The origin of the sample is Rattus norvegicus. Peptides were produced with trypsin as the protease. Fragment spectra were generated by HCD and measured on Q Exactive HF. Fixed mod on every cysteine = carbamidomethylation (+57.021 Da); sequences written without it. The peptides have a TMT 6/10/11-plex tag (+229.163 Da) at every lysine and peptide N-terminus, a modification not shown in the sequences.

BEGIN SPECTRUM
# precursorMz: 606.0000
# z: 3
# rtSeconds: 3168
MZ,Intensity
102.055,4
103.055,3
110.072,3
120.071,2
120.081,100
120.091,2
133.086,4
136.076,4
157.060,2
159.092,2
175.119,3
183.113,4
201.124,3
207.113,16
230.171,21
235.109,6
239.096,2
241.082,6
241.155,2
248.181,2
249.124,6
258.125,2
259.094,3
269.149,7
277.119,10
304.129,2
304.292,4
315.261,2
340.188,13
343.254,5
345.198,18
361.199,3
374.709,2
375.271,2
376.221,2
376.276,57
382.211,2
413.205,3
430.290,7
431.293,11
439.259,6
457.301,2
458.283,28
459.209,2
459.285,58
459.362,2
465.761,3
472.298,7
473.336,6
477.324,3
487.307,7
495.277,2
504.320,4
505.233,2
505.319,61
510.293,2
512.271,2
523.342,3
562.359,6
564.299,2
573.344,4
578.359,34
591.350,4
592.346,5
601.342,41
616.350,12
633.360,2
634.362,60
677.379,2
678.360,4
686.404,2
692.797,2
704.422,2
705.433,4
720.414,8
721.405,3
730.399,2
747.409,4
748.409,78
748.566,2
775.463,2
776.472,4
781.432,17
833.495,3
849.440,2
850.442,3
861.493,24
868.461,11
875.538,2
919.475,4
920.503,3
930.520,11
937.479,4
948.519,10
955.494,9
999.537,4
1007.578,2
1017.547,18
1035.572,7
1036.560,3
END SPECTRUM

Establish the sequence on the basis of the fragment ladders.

The precursor at m/z 606.0000 with charge 3+ has a neutral mass of 1814.978 Da.

Reading from the C-terminal end, the y series starts at water plus a proton (19.018):
y1 376.276: +357.258 = K(+229.16)
y2 505.319: +129.043 = E
y3 634.362: +129.043 = E
y4 781.432: +147.070 = F
y5 868.461: +87.029 = S
y6 955.494: +87.033 = S
Whole peptide (MH+) minus the last y ion: 860.49 = a gap, left open

b ladder as read from the N-terminus, with a proton (1.007) as the base:
b1 343.254: +342.247 = L/I with the terminal +229.16
b2 472.298: +129.044 = E
b3 601.342: +129.044 = E
b4 748.409: +147.067 = F
b5 861.493: +113.084 = L/I
b6 948.519: +87.026 = S

It matches IEEFLSSFEEK, which is 1814.971 Da by calculation. Note that the steps do not separate L from I.

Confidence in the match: 99%
Annotated peaks: E immonium at 102.06, F immonium at 120.08, internal LS-H2O at 183.11, internal LS at 201.12, internal SF-CO at 207.11, intact tag at 230.17, internal SF at 235.11, internal EE-H2O at 241.08, internal EF-CO at 249.12, internal EE at 259.09, internal EF at 277.12, a1 at 315.26, b1 at 343.25, y1 at 376.28, y4-H2O²⁺ at 382.21, b2 at 472.30, y2-H2O at 487.31, y2 at 505.32, a3 at 573.34, b3 at 601.34, y3-H2O at 616.35, y3 at 634.36, a4 at 720.41, b4-H2O at 730.40, b4 at 748.41, y4 at 781.43, a5 at 833.50, b5 at 861.49, y5 at 868.46, b6-H2O at 930.52, y6-H2O at 937.48, b6 at 948.52, y6 at 955.49, b7-H2O at 1017.55